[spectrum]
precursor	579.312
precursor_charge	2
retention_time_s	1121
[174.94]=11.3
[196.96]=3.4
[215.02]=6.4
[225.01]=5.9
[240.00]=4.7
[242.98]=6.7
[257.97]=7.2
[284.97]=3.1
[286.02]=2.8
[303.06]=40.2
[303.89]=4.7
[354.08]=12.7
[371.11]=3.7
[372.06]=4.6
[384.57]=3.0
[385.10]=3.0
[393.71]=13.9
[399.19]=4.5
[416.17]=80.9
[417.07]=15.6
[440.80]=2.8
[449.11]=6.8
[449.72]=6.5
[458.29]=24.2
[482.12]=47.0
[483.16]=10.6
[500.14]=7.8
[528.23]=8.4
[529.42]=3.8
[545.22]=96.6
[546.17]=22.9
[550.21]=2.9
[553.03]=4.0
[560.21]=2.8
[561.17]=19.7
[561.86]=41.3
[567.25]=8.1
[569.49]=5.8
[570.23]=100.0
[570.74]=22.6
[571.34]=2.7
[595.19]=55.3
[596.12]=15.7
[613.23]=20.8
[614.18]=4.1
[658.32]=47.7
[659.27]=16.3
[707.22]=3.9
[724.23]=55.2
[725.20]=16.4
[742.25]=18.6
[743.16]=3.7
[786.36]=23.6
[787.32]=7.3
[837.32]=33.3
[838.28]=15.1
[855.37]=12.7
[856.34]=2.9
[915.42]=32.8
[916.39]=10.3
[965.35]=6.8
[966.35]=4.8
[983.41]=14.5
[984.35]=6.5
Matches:
#1 EIEQLELQR	0.99
Mods: none
Elemental formula: C49H84N14O18
Calculated mass: 1156.6088 Da
Matched intensity: 84%
Cleavages seen: 7 of 8
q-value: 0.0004
From protein: C4b-binding protein alpha chain (C4BPA, P04003)
Organism: Homo sapiens
Precursor neutral mass: 1156.609 Da
Specificity: one end was not made by the enzyme
Order taken from the database: E1-I2
Peaks accounted for:
m/z 174.94: y1+
m/z 215.02: a2+
m/z 225.01: b2-H2O+
m/z 242.98: b2+
m/z 303.06: y2+
m/z 354.08: b3-H2O+
m/z 372.06: b3+
m/z 393.71: y6++
m/z 399.19: y3-NH3+
m/z 416.17: y3+
m/z 417.07: y3+ 13C
m/z 458.29: y7++
m/z 482.12: b4-H2O+
m/z 500.14: b4+
m/z 528.23: y4-NH3+
m/z 529.42: y4-NH3+ 13C
m/z 545.22: y4+
m/z 546.17: y4+ 13C
m/z 570.23: parent-H2O++
m/z 595.19: b5-H2O+
m/z 596.12: b5-H2O+ 13C
m/z 613.23: b5+
m/z 614.18: b5+ 13C
m/z 658.32: y5+
m/z 659.27: y5+ 13C
m/z 724.23: b6-H2O+
m/z 725.20: b6-H2O+ 13C
m/z 742.25: b6+
m/z 743.16: b6+ 13C
m/z 786.36: y6+
m/z 787.32: y6+ 13C
m/z 837.32: b7-H2O+
m/z 838.28: b7-H2O+ 13C
m/z 855.37: b7+
m/z 856.34: b7+ 13C
m/z 915.42: y7+
m/z 916.39: y7+ 13C
m/z 965.35: b8-H2O+
m/z 983.41: b8+
m/z 984.35: b8+ 13C

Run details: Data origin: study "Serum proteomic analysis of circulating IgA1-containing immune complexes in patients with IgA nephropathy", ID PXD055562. Sampled organism(s): Homo sapiens. Enzymatic digestion was performed using trypsin. These spectra were measured on LTQ Orbitrap Velos. Fragment tolerance: 0.5 m/z.